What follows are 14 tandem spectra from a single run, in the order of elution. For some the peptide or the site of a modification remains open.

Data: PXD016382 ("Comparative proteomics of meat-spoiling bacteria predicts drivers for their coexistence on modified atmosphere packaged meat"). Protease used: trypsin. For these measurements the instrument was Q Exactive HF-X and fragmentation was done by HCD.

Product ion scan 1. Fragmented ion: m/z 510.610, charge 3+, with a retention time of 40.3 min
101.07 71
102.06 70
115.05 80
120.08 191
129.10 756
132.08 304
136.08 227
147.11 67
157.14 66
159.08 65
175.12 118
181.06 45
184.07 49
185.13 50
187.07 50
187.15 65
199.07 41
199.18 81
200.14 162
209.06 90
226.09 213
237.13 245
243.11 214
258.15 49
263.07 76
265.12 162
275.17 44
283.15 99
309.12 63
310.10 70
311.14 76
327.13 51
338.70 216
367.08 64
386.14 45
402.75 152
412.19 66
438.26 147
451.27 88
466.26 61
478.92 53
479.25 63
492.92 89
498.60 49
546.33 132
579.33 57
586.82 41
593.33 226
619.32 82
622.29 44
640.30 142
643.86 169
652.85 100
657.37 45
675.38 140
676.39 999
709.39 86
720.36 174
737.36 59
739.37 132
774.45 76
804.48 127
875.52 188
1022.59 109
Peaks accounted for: imm Q at 101.07, imm F at 120.08, imm Y at 136.08, y1+ at 175.12, int(AK) at 200.14, b2-NH3+ at 226.09, int(TY-CO) at 237.13, b2+ at 243.11, int(TY) at 265.12, int(YF-CO) at 283.15, int(YF) at 311.14, b3-NH3+ at 327.13, y5++ at 338.70, y6++ at 402.75, int(TYF) at 412.19, y7++ at 438.26, y3+ at 451.27, y4+ at 579.33, y9++ at 593.33, y10++ at 643.86, y5+ at 676.39, y6+ at 804.48, y7+ at 875.52, y8+ at 1022.59
Peptide: NQTYFAKPQYLR isolated at M+1 (99%)
Mods: none; Elemental formula: C71H105N19O19; Residues whose order the peaks leave open: N1-Q2, Y10-L11

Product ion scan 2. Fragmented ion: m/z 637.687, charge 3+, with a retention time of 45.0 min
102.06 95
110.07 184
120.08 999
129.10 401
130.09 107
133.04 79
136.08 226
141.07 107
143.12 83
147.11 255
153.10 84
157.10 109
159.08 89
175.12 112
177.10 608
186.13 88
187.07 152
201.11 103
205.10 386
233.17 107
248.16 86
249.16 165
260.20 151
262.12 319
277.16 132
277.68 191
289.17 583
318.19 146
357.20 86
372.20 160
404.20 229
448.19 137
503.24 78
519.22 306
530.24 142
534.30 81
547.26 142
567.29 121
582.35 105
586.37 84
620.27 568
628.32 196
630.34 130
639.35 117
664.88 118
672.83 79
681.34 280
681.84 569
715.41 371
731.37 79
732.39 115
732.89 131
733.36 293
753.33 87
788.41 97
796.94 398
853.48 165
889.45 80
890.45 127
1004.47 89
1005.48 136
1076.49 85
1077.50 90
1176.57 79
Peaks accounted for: imm E at 102.06, imm H at 110.07, imm F at 120.08, y1-H2O+ at 129.10, y1-NH3+ at 130.09, imm Y at 136.08, y1+ at 147.11, a2+ at 177.10, b2+ at 205.10, y2+ at 260.20, b3+ at 318.19, y12++ at 664.88, y13++ at 715.41, y14++ at 796.94, y15++ at 853.48
Peptide: GFLYTANYHKGEIGVLK isolated at M+1 (90%)
Mods: none; Elemental formula: C90H136N22O24; Residues whose order the peaks leave open: G1-F2, A6-V15

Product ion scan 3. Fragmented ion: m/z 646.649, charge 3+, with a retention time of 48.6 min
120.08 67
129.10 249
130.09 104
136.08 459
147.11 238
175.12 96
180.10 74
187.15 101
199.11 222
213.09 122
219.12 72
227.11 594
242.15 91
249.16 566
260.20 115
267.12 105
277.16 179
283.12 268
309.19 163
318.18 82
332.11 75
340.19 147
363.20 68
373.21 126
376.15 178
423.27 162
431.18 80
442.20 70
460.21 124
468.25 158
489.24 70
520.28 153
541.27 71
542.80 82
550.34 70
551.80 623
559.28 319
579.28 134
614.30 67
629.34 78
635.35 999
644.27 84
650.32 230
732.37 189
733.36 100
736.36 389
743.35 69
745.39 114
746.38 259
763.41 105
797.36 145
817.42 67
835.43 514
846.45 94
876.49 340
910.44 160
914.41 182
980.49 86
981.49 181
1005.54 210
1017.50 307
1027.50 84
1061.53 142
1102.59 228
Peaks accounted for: imm Y at 136.08, y1+ at 175.12, y3+ at 363.20, y5+ at 579.28, b5+ at 644.27, y6+ at 650.32, y7-CH4SO+ at 733.36, b6+ at 743.35, y7+ at 797.36, y8-CH4SO+ at 846.45, y8+ at 910.44, b8+ at 914.41, b9+ at 1027.50
Peptide: EHDYVVNGILM[Oxidation]ATDSTR isolated at M+1 (98%)
Mods: oxidation on M11; Elemental formula: C81H129N23O30S; Residues whose order the peaks leave open: E1-V5, N7-G8, T13-D14, S15-T16

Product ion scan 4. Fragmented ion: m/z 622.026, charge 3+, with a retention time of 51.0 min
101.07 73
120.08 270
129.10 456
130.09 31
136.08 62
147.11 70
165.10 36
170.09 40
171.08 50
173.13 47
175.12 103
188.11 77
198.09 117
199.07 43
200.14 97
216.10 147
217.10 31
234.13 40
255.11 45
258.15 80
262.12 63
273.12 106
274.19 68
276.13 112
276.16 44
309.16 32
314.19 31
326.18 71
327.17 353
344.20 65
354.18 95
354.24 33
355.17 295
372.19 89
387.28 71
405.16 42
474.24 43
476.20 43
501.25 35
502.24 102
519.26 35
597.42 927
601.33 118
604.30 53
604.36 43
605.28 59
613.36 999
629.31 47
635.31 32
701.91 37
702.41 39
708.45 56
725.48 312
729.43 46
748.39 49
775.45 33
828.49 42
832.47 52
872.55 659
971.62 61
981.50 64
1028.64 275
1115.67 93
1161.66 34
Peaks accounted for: imm F at 120.08, y1-H2O+ at 129.10, y1-NH3+ at 130.09, imm Y at 136.08, y1+ at 147.11, b2+ at 200.14, y2-H2O+ at 258.15, b3+ at 314.19, b5-NH3+ at 501.25, y5+ at 601.33, y13++ at 701.91, b7+ at 702.41, y6+ at 729.43, y14++ at 775.45, y7+ at 828.49, y15++ at 832.47, y10+ at 1161.66
Peptide: AKNFGALGYLVKPLDEK isolated at M+1 (90%)
Mods: none; Elemental formula: C87H139N21O24; Residues whose order the peaks leave open: A1-K2, G5-L7, G8-L10, P13-E16

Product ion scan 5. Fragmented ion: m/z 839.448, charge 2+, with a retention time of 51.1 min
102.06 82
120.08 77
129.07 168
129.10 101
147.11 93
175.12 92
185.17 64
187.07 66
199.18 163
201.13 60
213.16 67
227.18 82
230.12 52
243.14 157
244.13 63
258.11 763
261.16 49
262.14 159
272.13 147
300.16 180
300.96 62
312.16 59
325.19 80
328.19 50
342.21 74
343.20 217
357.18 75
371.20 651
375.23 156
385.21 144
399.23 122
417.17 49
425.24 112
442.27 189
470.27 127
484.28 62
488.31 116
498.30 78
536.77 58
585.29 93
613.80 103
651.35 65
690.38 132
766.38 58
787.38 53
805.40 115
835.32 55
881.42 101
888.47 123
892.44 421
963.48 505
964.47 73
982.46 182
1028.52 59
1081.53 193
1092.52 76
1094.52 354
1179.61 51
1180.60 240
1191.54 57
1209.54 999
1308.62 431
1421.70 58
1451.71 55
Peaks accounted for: y1-H2O+ at 129.10, y1+ at 147.11, a2+ at 199.18, b2+ at 227.18, y2-NH3+ at 244.13, y2+ at 261.16, b3+ at 342.21, b4+ at 399.23, b5+ at 498.30, y5+ at 651.35, y6+ at 766.38, y7+ at 881.42, y8+ at 982.46, y9+ at 1081.53, y10+ at 1180.60, y13+ at 1451.71
Peptide: LLDGVVVTN[Deamidated]DYNLNK (90%); LLDGVVVTNDYNLN[Deamidated]K (10%)
Too few site-determining ions to place the modification firmly.
Mods: deamidation on N9; Elemental formula: C74H120N18O26; Residues whose order the peaks leave open: Y11-L13

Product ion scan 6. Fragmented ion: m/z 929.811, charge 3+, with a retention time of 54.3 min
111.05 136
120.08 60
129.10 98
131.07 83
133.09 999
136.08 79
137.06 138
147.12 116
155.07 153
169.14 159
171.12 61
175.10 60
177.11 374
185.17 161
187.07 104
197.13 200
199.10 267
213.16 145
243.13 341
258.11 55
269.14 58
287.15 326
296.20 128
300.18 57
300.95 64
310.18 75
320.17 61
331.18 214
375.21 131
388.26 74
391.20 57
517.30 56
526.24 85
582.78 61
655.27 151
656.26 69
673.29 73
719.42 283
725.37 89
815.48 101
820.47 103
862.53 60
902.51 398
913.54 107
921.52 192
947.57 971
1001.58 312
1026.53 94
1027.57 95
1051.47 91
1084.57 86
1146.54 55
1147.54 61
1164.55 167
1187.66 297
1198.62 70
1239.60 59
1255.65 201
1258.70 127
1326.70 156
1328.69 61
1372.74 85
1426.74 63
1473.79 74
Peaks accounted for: imm F at 120.08, y1-H2O+ at 129.10, imm Y at 136.08, y1+ at 147.12, y2+ at 310.18, b9++ at 526.24, b10++ at 582.78, y6+ at 719.42, y7+ at 820.47, y8+ at 921.52, y19++ at 1026.53, b9+ at 1051.47, y9+ at 1084.57, b10-H2O+ at 1146.54, b10-H2O+ 13C at 1147.54, b10+ at 1164.55, y10+ at 1198.62, y11+ at 1255.65, y12+ at 1326.70, y24++ at 1328.69
Peptide: ESFKNQMADLPVVAGNYTTPAQLYK isolated at M+2 (99%)
Mods: none; Elemental formula: C125H193N31O39S; Residues whose order the peaks leave open: S2-Q6, M7-D9, P11-V13, P20-L23

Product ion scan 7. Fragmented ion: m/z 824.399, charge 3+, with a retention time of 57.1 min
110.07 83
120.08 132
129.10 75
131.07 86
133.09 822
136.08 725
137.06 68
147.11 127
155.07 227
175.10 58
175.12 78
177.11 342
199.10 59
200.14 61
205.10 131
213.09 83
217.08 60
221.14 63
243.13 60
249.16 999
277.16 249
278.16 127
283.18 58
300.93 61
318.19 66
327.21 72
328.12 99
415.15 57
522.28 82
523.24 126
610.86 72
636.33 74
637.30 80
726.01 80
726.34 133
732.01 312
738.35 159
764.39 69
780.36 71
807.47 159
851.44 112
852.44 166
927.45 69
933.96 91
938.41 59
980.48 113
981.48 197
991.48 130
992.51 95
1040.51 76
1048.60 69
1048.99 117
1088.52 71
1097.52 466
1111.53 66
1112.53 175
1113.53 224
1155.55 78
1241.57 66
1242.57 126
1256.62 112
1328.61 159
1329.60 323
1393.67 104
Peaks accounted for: imm H at 110.07, y1-H2O+ at 129.10, imm Y at 136.08, y1+ at 147.11, y3++ at 205.10, a2+ at 249.16, b2+ at 277.16, y2+ at 278.16, int(PDD) at 328.12, int(PDDS) at 415.15, y4+ at 523.24, y5+ at 636.33, y18+++ at 732.01, y6+ at 764.39, y7+ at 927.45, y15++ at 933.96, y16++ at 991.48, y17++ at 1048.99, b18-NH3++ at 1088.52, y18++ at 1097.52, y9+ at 1155.55, y10+ at 1256.62, y11+ at 1393.67
Peptide: IYPDDSWSLHTDLYQINMMK isolated at M+1 (99%)
Mods: none; Elemental formula: C111H164N26O34S2; Residues whose order the peaks leave open: I1-Y2, S6-L9, D12-L13

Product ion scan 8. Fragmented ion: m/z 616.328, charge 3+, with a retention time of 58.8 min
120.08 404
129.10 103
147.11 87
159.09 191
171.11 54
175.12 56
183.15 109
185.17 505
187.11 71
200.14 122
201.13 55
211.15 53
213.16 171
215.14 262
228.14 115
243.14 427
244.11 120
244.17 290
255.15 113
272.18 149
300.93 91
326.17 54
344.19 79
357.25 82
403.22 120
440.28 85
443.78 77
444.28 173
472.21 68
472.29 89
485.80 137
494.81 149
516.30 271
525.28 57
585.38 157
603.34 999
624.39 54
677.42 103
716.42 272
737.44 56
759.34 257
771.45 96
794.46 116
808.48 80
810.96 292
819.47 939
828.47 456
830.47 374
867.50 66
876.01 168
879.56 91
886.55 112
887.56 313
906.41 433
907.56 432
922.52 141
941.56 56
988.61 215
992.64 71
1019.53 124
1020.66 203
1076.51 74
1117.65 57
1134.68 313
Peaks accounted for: imm F at 120.08, y1-H2O+ at 129.10, y1+ at 147.11, imm W at 159.09, y2+ at 244.17, int(DLP) at 326.17, y3+ at 357.25, b8+ at 759.34, y6+ at 771.45, y7+ at 828.47, b9+ at 906.41, y8+ at 941.56, b11+ at 1076.51
Peptide: KGTGQGN[Deamidated]DFLGWIDLPK (80%); KGTGQ[Deamidated]GNDFLGWIDLPK (15%)
Too few site-determining ions to place the modification firmly.

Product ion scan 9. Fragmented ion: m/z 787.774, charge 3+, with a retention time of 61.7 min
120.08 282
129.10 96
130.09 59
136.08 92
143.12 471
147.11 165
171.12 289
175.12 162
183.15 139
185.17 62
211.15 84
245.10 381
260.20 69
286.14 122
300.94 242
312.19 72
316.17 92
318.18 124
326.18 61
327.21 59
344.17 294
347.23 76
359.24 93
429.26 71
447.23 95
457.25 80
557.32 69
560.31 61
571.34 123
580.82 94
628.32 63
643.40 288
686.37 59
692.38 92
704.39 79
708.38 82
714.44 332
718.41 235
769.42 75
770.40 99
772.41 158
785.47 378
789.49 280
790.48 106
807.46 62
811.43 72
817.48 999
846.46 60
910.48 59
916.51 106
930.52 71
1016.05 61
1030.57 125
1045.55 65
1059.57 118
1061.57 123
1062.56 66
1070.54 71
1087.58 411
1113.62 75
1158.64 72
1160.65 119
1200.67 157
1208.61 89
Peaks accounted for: imm F at 120.08, int(VA-CO) at 143.12, int(VA) at 171.12, y1+ at 175.12, int(PM[Oxidation]) at 245.10, int(APF) at 316.17, b3+ at 327.21, int(VPM[Oxidation]) at 344.17, y3+ at 359.24, int(PM[Oxidation]VI) at 457.25, b5+ at 571.34, b10++ at 580.82, int(PM[Oxidation]VIGN) at 628.32, y6+ at 643.40, y7+ at 714.44, b6+ at 718.41, y15++ at 772.41, y8+ at 785.47, a7+ at 789.49, b7+ at 817.48, y9+ at 916.51, y10+ at 1030.57, b9+ at 1061.57, y11-NH3+ at 1070.54, y11+ at 1087.58, b10+ at 1160.65, y12+ at 1200.67
Peptide: RVAPFFVPM[Oxidation]VIGNMAAGNIAIR isolated at M+1 (90%); RVAPFFVP[Oxidation]MVIGNMAAGNIAIR isolated at M+1 (5%)
Too few site-determining ions to place the modification firmly.
Mods: oxidation on M9; Elemental formula: C107H174N30O26S2; Residues whose order the peaks leave open: R1-A3, P4-F5, P8-M9, G17-I19, A20-I21

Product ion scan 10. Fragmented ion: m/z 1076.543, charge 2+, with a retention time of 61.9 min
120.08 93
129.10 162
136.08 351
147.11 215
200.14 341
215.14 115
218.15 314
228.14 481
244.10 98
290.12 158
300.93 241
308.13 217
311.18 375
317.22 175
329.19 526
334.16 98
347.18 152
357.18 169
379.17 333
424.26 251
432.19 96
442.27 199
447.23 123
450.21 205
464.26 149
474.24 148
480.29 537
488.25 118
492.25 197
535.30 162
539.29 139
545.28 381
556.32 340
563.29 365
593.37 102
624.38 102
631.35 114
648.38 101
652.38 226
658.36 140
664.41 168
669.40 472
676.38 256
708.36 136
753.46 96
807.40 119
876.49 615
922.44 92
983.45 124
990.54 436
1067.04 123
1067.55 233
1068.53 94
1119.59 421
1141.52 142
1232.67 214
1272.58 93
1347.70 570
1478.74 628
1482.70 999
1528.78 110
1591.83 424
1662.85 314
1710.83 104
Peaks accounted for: -
Peptide: no confident match

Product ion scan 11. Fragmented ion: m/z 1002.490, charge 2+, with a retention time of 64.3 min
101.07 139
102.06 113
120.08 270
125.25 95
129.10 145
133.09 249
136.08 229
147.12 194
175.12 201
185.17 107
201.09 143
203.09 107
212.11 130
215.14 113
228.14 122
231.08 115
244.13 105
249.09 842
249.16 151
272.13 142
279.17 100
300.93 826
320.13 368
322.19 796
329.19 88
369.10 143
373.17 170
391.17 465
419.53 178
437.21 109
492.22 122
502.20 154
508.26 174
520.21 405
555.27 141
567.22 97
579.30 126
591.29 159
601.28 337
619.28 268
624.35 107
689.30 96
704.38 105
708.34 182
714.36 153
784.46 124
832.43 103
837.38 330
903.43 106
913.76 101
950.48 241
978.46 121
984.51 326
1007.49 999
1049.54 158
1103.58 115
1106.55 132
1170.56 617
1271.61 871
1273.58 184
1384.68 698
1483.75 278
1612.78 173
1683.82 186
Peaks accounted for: imm E at 102.06, imm F at 120.08, imm Y at 136.08, y1+ at 175.12, int(AE) at 201.09, int(LT) at 215.14, b2-H2O+ at 231.08, int(TAA) at 244.13, b2+ at 249.09, int(AAE) at 272.13, b3+ at 320.13, y2+ at 322.19, int(TAAE) at 373.17, b4+ at 391.17, y3+ at 437.21, a5+ at 492.22, b5-H2O+ at 502.20, y4+ at 508.26, b5+ at 520.21, y5+ at 579.30, a6+ at 591.29, b6-H2O+ at 601.28, b6+ at 619.28, y6+ at 708.34, b7-H2O+ at 714.36, y7+ at 837.38, y8+ at 950.48, b9-H2O+ at 978.46, y9+ at 1007.49, y10+ at 1170.56, y11+ at 1271.61, y12+ at 1384.68, y13+ at 1483.75, y14+ at 1612.78, y15+ at 1683.82
Peptide: M[Oxidation]TAAEVLTYGIEEAADFR isolated at M+1 (99%)
Mods: oxidation on M1; Elemental formula: C87H135N21O31S; Residues whose order the peaks leave open: M1-T2

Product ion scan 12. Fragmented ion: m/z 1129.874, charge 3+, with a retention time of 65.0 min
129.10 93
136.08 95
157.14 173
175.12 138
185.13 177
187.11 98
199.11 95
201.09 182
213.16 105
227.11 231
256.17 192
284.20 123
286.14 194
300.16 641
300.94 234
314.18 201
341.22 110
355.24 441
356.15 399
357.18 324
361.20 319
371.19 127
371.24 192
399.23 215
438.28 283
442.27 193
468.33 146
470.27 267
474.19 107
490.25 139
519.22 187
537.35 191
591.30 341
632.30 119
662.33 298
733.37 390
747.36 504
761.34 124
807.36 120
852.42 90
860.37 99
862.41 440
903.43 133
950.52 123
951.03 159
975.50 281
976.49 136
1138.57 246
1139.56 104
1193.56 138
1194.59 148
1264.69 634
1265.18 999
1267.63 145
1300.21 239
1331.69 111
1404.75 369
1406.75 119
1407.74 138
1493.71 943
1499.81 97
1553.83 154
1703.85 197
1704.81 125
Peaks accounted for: imm Y at 136.08, y1+ at 175.12, b2+ at 201.09, int(DLG) at 286.14, b3+ at 314.18, int(PEE) at 356.15, int(DIQ) at 357.18, y2+ at 361.20, int(IQE) at 371.19, int(QETD) at 474.19, y3+ at 490.25, int(PEEY) at 519.22, y4+ at 591.30, int(PEEYL) at 632.30, y5+ at 662.33, y6+ at 733.37, y12++ at 747.36, int(PEEYLE) at 761.34, b7+ at 807.36, y14-H2O++ at 852.42, y7+ at 862.41, b8-NH3+ at 903.43, y8+ at 975.50, y9+ at 1138.57, b11+ at 1193.56, y12+ at 1493.71, y14-NH3+ at 1704.81
Peptide: AEIYTNDLGTDIQETDIPEEYLEAATEWR isolated at M+2 (85%)
Mods: none; Elemental formula: C148H221N35O56; Residues whose order the peaks leave open: A1-E2, Y4-D7, L8-D11, I12-I17, P18-E20

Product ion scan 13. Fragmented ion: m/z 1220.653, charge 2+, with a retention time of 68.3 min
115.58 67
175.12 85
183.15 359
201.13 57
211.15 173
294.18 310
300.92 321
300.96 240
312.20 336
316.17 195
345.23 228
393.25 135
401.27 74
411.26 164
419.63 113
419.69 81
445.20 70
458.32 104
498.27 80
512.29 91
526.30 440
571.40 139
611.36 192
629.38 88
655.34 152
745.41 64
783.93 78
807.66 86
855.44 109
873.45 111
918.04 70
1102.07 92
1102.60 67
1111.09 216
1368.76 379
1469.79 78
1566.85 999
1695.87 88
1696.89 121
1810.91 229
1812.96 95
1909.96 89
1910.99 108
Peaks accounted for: y1+ at 175.12, int(PI-CO) at 183.15, int(TV) at 201.13, int(PI) at 211.15, int(PIT-H2O) at 294.18, int(PIT) at 312.20, b3+ at 316.17, y3+ at 345.23, int(PITV) at 411.26, int(TVDE) at 445.20, y4+ at 458.32, b5-H2O+ at 512.29, int(PITVD) at 526.30, y5+ at 571.40, b6-H2O+ at 611.36, b6+ at 629.38, int(PITVDE) at 655.34, y14++ at 783.93, b8-H2O+ at 855.44, b8+ at 873.45, y20-H2O++ at 1102.07, y20-NH3++ at 1102.60, y20++ at 1111.09, y12+ at 1368.76, y13+ at 1469.79, y14+ at 1566.85, y15+ at 1695.87, y15+ 13C at 1696.89, y16+ at 1810.91, y17+ at 1909.96
Peptide: FAPITVDEPTPEEAEEILLGLR isolated at M+1 (99%)
Mods: none; Elemental formula: C110H175N25O37; Residues whose order the peaks leave open: F1-A2, I4-T5, P11-I17, G20-L21

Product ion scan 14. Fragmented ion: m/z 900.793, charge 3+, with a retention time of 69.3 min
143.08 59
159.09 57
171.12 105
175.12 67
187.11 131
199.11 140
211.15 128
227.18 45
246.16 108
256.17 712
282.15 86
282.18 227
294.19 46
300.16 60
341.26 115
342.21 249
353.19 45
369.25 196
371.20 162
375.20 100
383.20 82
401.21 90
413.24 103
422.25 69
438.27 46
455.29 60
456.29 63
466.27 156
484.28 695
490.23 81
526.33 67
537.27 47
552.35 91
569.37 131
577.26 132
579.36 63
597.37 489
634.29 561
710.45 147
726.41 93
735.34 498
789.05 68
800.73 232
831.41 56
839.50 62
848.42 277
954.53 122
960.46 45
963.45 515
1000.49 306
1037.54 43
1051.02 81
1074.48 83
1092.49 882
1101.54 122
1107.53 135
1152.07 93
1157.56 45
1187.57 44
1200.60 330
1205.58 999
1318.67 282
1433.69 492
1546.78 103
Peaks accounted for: b2+ at 187.11, b3-H2O+ at 282.18, y2+ at 294.19, y3+ at 422.25, y4+ at 537.27, y20+++ at 800.73, y6+ at 831.41, y7+ at 960.46, y16++ at 1000.49, y17++ at 1051.02, y18++ at 1101.54, y8+ at 1107.53, y19++ at 1152.07, y20++ at 1200.60
Peptide: VSIPTTTPEETLSHVFEFFDQFK isolated at M+1 (90%)
Mods: none; Elemental formula: C126H183N27O39; Residues whose order the peaks leave open: V1-S2, P8-V15, F22-K23